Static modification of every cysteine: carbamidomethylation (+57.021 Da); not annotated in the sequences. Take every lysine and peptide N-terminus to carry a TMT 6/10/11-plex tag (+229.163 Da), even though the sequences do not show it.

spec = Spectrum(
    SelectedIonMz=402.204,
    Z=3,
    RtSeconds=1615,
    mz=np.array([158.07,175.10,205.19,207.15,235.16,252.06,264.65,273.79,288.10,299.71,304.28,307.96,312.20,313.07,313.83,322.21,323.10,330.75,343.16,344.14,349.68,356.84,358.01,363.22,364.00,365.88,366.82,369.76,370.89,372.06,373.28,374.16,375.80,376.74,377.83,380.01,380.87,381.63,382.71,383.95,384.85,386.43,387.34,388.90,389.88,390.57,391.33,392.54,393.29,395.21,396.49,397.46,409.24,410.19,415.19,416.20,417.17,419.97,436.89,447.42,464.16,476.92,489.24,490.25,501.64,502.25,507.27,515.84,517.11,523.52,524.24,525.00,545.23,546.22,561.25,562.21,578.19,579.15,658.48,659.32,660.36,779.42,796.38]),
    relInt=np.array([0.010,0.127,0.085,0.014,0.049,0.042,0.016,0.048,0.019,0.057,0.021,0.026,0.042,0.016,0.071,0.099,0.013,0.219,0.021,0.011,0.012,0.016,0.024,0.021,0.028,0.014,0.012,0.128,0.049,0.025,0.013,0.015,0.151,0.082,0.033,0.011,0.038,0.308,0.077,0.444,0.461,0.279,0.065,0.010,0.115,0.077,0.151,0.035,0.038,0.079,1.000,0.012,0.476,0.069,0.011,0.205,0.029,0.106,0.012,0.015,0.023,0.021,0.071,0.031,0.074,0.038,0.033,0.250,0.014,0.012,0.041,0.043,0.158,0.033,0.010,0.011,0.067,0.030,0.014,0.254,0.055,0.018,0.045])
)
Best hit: ADENHPHR - 0.99
PTMs: only the fixed ones; Molecular formula: C47[13C]4H78N17[15N]O16; Monoisotopic mass: 1203.5948 Da; Cleavages seen: 6 of 7; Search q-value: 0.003; From protein: SET binding factor 1 (Sbf1, M0RAP5); Protein positions: 455-462; Observed mass: 1203.590 Da
Annotation: 396.49 precursor-18^3, 409.24 y3, 659.32 b4, 515.84 b7^2, 330.75 y5^2, 416.20 b2, 545.23 b3, 175.10 y1, 389.88 b5-18^2, 205.19 y3^2, 395.21 y6^2, 410.19 y3 iso1, 273.79 y4^2, 796.38 b5, 312.20 y2, 417.17 b2 iso1

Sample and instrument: The origin of the sample is Rattus norvegicus. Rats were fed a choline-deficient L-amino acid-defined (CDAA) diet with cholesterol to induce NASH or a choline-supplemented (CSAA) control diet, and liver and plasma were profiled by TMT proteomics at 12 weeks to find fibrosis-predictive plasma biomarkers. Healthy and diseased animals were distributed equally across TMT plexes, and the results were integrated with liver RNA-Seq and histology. Sample details: strain: Han Wistar (RjHan:WI); time: 12 weeks on diet; diet: CDAA and CSAA animals mixed in one TMT plex. Protein digestion was performed with trypsin. Spectra were acquired by CID fragmentation; the instrument was Orbitrap Fusion Lumos. Fragment tolerance: 0.5 m/z.